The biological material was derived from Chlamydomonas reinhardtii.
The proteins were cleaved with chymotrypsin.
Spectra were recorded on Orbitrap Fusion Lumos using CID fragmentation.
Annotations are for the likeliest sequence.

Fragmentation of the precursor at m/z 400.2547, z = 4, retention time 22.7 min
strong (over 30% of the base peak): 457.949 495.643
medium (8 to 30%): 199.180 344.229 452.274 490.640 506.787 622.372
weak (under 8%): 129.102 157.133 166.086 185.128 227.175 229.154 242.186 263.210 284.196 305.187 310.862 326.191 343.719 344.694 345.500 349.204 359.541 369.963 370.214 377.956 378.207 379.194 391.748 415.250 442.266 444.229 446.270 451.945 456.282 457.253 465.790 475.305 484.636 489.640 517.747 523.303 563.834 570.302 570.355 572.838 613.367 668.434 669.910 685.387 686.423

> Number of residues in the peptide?
It has 14 residues.

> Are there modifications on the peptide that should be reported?
Negative.

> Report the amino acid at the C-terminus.
K, that is, lysine.

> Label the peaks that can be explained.
129.102 (y1-H2O); 199.180 (a2); 227.175 (b2); 242.186 (y2-H2O); 310.862 (y8³⁺); 344.229 (y6²⁺); 349.204 (y9³⁺); 415.250 (y11³⁺); 442.266 (internal KVVD); 456.282 (b8²⁺); 457.949 (y12³⁺); 465.790 (y8²⁺); 484.636 (b13³⁺); 495.643 (y13³⁺); 523.303 (y9²⁺); 563.834 (y10-H2O²⁺); 572.838 (y10²⁺); 613.367 (y11-H2O²⁺); 622.372 (y11²⁺); 668.434 (b6); 669.910 (b12²⁺); 686.423 (y12²⁺)

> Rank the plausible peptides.
IIKVVDKDGIRTIK 0.99